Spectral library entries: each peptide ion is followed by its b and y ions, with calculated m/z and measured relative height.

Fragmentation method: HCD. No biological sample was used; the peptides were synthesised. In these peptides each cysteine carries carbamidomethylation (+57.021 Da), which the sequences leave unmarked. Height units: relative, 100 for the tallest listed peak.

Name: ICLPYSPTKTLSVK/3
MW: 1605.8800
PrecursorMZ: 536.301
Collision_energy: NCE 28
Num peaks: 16
147.113 4 y1
246.181 1 y2
274.122 42 b2
333.213 1 y3
387.206 7 b3
437.274 5 y8 2+
480.790 5 y9 2+
547.345 2 y5
562.322 5 y10 2+
610.848 100 y11 2+
667.390 71 y12 2+
747.405 30 y13 2+
873.540 8 y8
960.572 6 y9
1123.636 3 y10
1220.688 5 y11

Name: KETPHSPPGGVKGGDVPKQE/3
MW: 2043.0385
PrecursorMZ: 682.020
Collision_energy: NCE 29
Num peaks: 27
258.145 7 b2
276.119 71 y2
359.193 43 b3
404.214 14 y3
479.254 21 y9 2+
494.746 7 b10 2+
501.267 93 y4
544.280 14 b11 2+
593.304 21 b5
600.335 36 y5
608.328 21 b12 2+
634.336 7 y13 2+
636.838 7 b13 2+
680.336 50 b6
682.862 50 y14 2+
722.863 43 b15 2+
726.378 14 y15 2+
772.384 100 y7
794.908 14 y16 2+
820.923 14 b17 2+
829.405 43 y8
843.434 36 y17 2+
884.971 86 b18 2+
893.958 14 y18 2+
957.500 7 y9
958.479 14 y19 2+
1087.553 29 b11

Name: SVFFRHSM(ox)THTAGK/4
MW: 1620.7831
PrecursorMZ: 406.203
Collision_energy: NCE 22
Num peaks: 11
147.113 1 y1
187.108 9 b2
204.134 1 y2
275.171 1 y3
376.219 2 y4
424.700 1 y8 2+
430.212 7 y11 3+
473.559 11 b12 3+
479.235 100 y12 3+
512.258 5 y13 3+
644.814 1 y11 2+

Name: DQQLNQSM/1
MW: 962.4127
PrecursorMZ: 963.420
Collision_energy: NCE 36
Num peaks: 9
150.058 7 y1
237.090 2 y2
244.093 80 b2
365.149 4 y3
372.151 100 b3
479.192 4 y4
485.235 23 b4
599.278 6 b5
727.337 6 b6

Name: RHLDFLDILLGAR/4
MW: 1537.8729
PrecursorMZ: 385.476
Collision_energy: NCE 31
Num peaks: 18
175.119 27 y1
208.634 6 y4 2+
246.156 3 y2
261.643 13 b4 2+
294.167 5 b2
303.178 75 y3
335.177 14 b5 2+
391.719 5 b6 2+
407.251 7 b3
416.262 95 y4
449.233 63 b7 2+
505.775 2 b8 2+
522.278 30 b4
529.346 9 y5
669.347 32 b5
782.431 6 b6
897.458 100 b7
1010.542 9 b8

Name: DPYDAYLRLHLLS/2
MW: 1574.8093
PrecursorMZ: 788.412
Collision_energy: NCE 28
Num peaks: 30
110.071 8 immonium H
213.087 11 b2
219.134 3 y2
332.218 3 y3
376.150 13 b3
469.277 9 y4
491.177 19 b4
497.735 2 b8 2+
543.327 4 y9 2+
554.277 2 b9 2+
562.214 15 b5
582.361 4 y5
600.840 3 y10 2+
622.807 91 b10 2+
679.349 100 b11 2+
682.372 9 y11 2+
725.278 8 b6
730.898 75 y12 2+
735.891 71 b12 2+
738.462 13 y6
838.362 4 b7
851.546 12 y7
994.463 6 b8
1014.609 14 y8
1085.647 15 y9
1107.547 14 b9
1200.674 18 y10
1244.606 9 b10
1357.690 2 b11
1363.737 7 y11

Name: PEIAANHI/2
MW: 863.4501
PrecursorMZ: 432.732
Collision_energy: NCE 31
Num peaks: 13
132.102 11 y1
227.103 87 b2
269.161 66 y2
340.187 10 b3
367.185 25 b7 2+
383.204 25 y3
384.206 3 y7 2+
454.241 26 y4
525.278 100 y5
596.304 4 b6
638.362 10 y6
733.363 8 b7
767.405 9 y7

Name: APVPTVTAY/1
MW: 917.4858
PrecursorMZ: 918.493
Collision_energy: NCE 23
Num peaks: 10
268.166 2 b3
365.218 1 b4
453.234 1 y4
466.266 6 b5
565.334 33 b6
651.335 100 y6
666.382 16 b7
737.419 30 b8
750.403 5 y7
847.456 2 y8

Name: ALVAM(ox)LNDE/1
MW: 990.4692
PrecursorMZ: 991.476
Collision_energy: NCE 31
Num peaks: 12
148.060 8 y1
185.128 56 b2
263.087 14 y2
284.197 76 b3
355.234 100 b4
377.130 25 y3
490.214 53 y4
502.269 95 b5
615.353 24 b6
637.250 15 y5
708.287 13 y6
844.423 13 b8